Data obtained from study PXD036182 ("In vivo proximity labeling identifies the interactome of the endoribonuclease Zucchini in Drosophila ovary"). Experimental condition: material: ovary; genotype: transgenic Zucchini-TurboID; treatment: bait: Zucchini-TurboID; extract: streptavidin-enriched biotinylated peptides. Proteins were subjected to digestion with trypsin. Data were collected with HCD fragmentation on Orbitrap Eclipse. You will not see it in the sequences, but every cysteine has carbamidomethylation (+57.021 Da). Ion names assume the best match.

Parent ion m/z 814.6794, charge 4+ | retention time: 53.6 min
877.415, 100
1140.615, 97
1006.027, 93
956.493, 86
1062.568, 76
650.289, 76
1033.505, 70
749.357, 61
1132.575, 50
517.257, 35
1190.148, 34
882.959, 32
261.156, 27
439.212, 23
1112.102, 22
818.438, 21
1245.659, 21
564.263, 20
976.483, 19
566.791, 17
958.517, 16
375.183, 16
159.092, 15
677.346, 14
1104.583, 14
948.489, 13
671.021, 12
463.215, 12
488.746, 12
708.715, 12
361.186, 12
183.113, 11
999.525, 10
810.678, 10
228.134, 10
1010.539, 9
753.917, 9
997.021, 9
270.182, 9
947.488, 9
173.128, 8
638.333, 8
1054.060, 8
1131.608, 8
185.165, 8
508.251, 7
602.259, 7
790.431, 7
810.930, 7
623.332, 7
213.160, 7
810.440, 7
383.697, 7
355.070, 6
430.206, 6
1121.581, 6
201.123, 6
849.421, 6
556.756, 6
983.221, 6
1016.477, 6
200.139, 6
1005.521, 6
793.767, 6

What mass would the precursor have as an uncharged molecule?
A neutral mass of 3254.688 Da follows from (m/z − 1.00728) × 4.

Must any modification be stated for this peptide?
No, nothing to report.

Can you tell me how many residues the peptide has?
Residue count: 30.

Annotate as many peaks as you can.
y3	261.156
y5	463.215
y6	564.263
y7	677.346
y8	790.431
y10	958.517
y11	1121.581
y14^2	753.917
y15^2	818.438
y16^2	882.959
y17^2	956.493
y18^2	1006.027
y18^3	671.021
y19^2	1062.568
y19^3	708.715
y20^2	1112.102
y21^2	1140.615
y22^2	1190.148
y22^3	793.767
b6	650.289
b7	749.357
b7^2	375.183
b8	877.415
b8^2	439.212
b9	976.483
b9^2	488.746
b10	1033.505
b10^2	517.257
b11	1132.575
b11^2	566.791
b12	1245.659
b12^2	623.332
b15^2	810.930
y17-H2O^2	947.488
y18-H2O^2	997.021
y19-NH3^2	1054.060
y21-H2O^2	1131.608
b8-H2O^2	430.206
b10-NH3	1016.477
b10-H2O^2	508.251
a8	849.421
a9	948.489
a11	1104.583
VI-CO internal	185.165
VQ-CO internal	200.139
VI internal	213.160
VQ internal	228.134
GVI internal	270.182

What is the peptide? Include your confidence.
  SRGFSDVQVGVIVFEETKRYPALLTSDGGK, probability 99%

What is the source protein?
Apolipophorins (apolpp, Q9V496), residues 3091 to 3120 (other genes whose proteins hold it: 1).

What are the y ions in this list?
y3, y5, y6, y7, y8, y10, y11, y14, y15, y16, y17, y18, y19, y20, y21 and y22.

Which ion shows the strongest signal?
m/z 877.415 = b8; the first 8 residues (SRGFSDVQ), charge 1+.